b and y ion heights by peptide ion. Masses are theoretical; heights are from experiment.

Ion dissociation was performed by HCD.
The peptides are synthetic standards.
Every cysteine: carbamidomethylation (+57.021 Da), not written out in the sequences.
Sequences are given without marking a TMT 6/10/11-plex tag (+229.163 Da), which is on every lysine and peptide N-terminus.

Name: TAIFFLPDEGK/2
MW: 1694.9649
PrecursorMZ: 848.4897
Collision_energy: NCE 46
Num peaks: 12
331.218 569 b1+
376.276 100 y1+
402.255 999 b2+
433.297 210 y2+
515.339 659 b3+
562.340 190 y3+
662.407 410 b4+
677.367 30 y4+
774.419 230 y5+
809.476 100 b5+
887.504 30 y6+
1034.572 10 y7+

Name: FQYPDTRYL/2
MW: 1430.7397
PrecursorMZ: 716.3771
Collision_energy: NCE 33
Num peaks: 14
295.165 50 y2+
377.239 100 b1+
451.266 10 y3+
505.297 130 b2+
552.314 999 y4+
569.298 150 b7++
650.830 30 b8++
667.341 10 y5+
668.361 180 b3+
764.394 60 y6+
880.440 689 b5+
927.457 40 y7+
981.488 20 b6+
1055.516 40 y8+

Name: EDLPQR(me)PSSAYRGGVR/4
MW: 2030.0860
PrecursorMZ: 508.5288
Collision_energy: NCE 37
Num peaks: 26
175.119 130 y1+
272.669 10 y5++
274.187 10 y2+
331.209 20 y3+
350.521 30 y10+++
359.213 40 b1+
388.230 200 y4+
407.227 20 y11+++
433.236 20 y8++
474.240 679 b2+
476.752 50 y9++
482.264 80 y13+++
491.780 90 b6++
519.958 999 y14+++
525.278 490 y10++
540.306 90 b7++
548.628 30 b12+++
558.301 60 y15+++
583.822 10 b8++
586.643 20 b14+++
587.324 260 b3+
619.665 30 b15+++
627.338 80 b9++
662.857 120 b10++
744.388 20 b11++
812.435 20 b5+

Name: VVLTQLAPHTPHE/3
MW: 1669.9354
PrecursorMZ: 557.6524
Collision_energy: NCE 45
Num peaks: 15
148.060 30 y1+
285.119 539 y2+
310.643 40 y5++
329.239 579 b1+
359.169 20 y6++
382.172 360 y3+
428.307 999 b2+
483.220 40 y4+
541.391 599 b3+
620.279 20 y5+
642.439 260 b4+
717.331 20 y6+
770.497 170 b5+
883.581 20 b6+
954.619 10 b7+

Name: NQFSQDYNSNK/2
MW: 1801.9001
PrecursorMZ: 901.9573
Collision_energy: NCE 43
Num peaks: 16
344.213 999 b1+
376.276 430 y1+
472.272 849 b2+
490.319 190 y2+
577.351 290 y3+
619.340 310 b3+
691.394 200 y4+
706.372 210 b4+
834.431 100 b5+
854.457 200 y5+
949.458 390 b6+
969.484 90 y6+
1112.521 40 b7+
1184.574 70 y8+
1226.564 50 b8+
1331.643 30 y9+

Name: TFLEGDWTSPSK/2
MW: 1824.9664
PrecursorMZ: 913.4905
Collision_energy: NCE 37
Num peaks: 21
331.218 460 b1+
376.276 350 y1+
463.308 80 y2+
478.286 529 b2+
560.361 999 y3+
591.370 360 b3+
647.393 519 y4+
720.413 380 b4+
748.440 270 y5+
777.434 110 b5+
892.461 829 b6+
934.520 410 y6+
1049.547 60 y7+
1078.541 140 b7+
1106.568 200 y8+
1179.588 130 b8+
1235.611 120 y9+
1266.620 100 b9+
1348.695 60 y10+
1450.705 20 b11+
1495.763 40 y11+